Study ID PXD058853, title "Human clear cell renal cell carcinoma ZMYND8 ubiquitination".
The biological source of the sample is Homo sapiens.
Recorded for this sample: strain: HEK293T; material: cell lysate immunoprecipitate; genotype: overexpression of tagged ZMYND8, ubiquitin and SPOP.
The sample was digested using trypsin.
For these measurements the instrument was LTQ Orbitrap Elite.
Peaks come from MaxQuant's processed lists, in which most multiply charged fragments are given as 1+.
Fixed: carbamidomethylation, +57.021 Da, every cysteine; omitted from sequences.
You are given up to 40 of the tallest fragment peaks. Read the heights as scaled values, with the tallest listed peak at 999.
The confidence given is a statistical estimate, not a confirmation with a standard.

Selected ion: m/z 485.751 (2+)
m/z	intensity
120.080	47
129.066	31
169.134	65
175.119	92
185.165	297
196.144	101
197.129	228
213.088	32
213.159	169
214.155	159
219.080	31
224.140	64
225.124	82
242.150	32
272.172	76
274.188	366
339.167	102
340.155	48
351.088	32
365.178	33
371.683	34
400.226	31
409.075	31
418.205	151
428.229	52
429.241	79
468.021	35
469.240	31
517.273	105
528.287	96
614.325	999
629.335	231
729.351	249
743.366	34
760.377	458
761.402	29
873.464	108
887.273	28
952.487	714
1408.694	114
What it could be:
1. QLDPVNER (confidence 99%)
Molecular formula: C40H67N13O15
Monoisotopic mass: 969.4880 Da
Share of listed intensity explained: 36%
Protein's organism: Homo sapiens
Neutral mass: 969.487 Da
Peptide ends: one end was not made by the enzyme
Residues whose order the peaks leave open: Q1-L2, N6-E7
Ion assignments:
mz,ion
175.119,y1
214.155,a2
224.140,b2-H2O
225.124,b2-NH3
242.150,b2
339.167,b3-H2O
365.178,y6²⁺
418.205,y3
517.273,y4
614.325,y5
729.351,y6